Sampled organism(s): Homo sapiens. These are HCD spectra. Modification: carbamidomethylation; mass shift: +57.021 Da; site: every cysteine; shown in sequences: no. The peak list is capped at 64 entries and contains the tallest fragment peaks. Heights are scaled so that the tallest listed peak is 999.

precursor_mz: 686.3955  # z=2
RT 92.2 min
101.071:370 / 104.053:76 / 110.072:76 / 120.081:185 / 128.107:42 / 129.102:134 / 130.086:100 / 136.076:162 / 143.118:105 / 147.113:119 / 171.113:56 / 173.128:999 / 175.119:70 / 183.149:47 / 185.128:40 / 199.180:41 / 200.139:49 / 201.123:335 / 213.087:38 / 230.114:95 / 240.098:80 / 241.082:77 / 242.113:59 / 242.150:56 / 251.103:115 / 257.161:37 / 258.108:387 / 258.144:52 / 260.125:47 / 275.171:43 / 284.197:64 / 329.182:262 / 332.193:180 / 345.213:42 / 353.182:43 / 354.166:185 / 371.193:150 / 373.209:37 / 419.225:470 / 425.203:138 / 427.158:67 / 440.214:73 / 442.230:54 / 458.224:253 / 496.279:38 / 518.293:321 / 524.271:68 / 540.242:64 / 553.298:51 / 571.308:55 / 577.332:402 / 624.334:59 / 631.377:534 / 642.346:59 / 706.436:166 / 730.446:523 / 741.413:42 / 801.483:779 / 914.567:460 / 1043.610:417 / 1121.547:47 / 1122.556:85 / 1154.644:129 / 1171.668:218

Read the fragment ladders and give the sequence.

Precursor m/z 686.3955 at 2+ works out to 1370.776 Da neutral mass.

For the y series, read from the C-terminus and start from water plus a proton (19.018):
y1 147.113: +128.095 = K
y2 275.171: +128.058 = Q
y3 332.193: +57.022 = G
y4 419.225: +87.032 = S
y5 518.293: +99.068 = V
y6 631.377: +113.084 = L/I
y7 730.446: +99.069 = V
y8 801.483: +71.037 = A
y9 914.567: +113.084 = L/I
y10 1043.610: +129.043 = E
y11 1171.668: +128.058 = Q
Going from the last y ion to the whole peptide (MH+): 200.12 = a gap consistent with L/I + S, or T + V

b-ion ladder, read starting at the N-terminus, from a single proton (1.007):
b2 201.123: +200.116 = a gap consistent with L/I + S, or T + V
b3 329.182: +128.059 = Q
b4 458.224: +129.042 = E
b5 571.308: +113.084 = L/I
b6 642.346: +71.038 = A
b7 741.413: +99.067 = V

Result: <200.116>QELAVLVSGQK, incomplete where a mass is shown. Mass does not tell L from I, so L stands for either.

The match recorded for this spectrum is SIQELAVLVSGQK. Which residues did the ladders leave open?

200.116: SI, 200.116 by calculation
The peptide's calculated mass is 1370.777 Da.

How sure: secure
Matched peaks:
101.07	imm(Q)
129.10	y1-H2O+
130.09	y1-NH3+
143.12	internal-AV-CO
147.11	y1+
171.11	internal-AV
173.13	a2+
185.13	internal-LA
201.12	b2+
230.11	internal-QE-CO
240.10	internal-QE-H2O
242.15	internal-IQ
257.16	y2-H2O+
258.11	internal-QE
258.14	y2-NH3+
275.17	y2+
284.20	internal-LAV
329.18	b3+
332.19	y3+
353.18	internal-IQE-H2O
371.19	internal-IQE
419.23	y4+
440.21	b4-H2O+
442.23	internal-QELA
458.22	b4+
518.29	y5+
553.30	b5-H2O+
571.31	b5+
577.33	y11-H2O++
624.33	b6-H2O+
631.38	y6+
642.35	b6+
730.45	y7+
741.41	b7+
801.48	y8+
914.57	y9+
1043.61	y10+
1154.64	y11-NH3+
1171.67	y11+